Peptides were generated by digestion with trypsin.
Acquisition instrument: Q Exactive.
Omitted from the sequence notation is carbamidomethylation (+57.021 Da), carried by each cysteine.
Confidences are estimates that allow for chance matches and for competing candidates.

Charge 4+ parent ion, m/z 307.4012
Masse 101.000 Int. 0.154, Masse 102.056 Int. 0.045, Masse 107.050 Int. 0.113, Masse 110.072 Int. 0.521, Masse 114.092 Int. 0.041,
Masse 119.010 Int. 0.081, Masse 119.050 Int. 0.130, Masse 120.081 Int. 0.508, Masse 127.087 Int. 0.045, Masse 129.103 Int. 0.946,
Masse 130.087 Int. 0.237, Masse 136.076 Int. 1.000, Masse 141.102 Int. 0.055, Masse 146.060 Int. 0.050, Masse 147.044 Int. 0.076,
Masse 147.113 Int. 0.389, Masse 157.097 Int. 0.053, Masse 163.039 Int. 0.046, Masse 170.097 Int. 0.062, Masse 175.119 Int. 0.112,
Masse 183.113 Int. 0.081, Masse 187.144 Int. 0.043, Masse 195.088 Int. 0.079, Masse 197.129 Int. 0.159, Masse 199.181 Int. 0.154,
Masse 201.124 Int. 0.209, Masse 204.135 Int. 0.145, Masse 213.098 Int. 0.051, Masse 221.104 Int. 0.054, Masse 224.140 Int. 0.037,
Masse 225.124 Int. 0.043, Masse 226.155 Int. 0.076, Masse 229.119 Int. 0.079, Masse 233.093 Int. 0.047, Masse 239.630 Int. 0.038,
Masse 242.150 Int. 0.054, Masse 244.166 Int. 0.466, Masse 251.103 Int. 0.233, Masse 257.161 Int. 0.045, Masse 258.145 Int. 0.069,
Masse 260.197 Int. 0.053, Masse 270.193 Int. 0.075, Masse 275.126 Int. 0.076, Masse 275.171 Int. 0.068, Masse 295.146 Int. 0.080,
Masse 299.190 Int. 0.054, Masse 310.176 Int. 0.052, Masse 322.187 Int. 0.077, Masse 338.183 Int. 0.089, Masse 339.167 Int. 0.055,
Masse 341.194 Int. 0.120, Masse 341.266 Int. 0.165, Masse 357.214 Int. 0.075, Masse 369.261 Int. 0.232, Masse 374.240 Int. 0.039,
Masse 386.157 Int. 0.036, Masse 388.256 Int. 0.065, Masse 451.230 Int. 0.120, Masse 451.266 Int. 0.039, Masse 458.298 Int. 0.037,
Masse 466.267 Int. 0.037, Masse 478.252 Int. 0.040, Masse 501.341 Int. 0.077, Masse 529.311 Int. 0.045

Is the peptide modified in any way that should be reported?
No modifications to list.

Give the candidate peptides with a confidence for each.
LDYDLEHHGK
Confidence in the match: very strong, 99%

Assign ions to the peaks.
immonium E 102.056
immonium H 110.072
y1-H2O 129.103
y1-NH3 130.087
immonium Y 136.076
y1 147.113
a2 201.124
y2 204.135
b2 229.119
y4^2 239.630
y5-H2O^2 295.146
y3 341.194
y4 478.252

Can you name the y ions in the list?
y1, y2, y3 and y4.

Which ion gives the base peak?
The peak at m/z 136.076 comes from immonium Y, that is, the immonium ion of tyrosine.

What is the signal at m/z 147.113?
For m/z 147.113, the assignment is y1: the last residue (K), charge 1+.

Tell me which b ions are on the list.
b2.